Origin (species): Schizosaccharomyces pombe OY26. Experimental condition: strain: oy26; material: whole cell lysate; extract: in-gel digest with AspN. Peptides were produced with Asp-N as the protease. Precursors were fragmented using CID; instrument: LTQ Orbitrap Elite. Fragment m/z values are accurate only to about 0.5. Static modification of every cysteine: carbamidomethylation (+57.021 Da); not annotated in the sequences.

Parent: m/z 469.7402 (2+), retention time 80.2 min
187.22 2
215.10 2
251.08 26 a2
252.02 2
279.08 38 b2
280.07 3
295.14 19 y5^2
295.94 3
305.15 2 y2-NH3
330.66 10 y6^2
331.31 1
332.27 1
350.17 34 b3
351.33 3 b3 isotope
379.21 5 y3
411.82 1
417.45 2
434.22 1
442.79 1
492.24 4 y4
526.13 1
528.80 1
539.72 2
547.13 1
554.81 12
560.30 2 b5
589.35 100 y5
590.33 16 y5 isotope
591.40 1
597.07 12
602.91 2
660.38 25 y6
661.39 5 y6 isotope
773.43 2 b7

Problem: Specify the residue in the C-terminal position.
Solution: Phenylalanine, F.

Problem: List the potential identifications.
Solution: DYAPLGRF
Match probability: 99%

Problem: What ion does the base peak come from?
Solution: The identity of the m/z 589.35 peak is y5: the last 5 residues (PLGRF), charge 1+.

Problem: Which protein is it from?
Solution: Elongation factor 1-alpha-A (tef101, P0CT53), residues 415 to 422 (not unique: other genes encoding it, 1).

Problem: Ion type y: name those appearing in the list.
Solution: y3, y4, y5 and y6.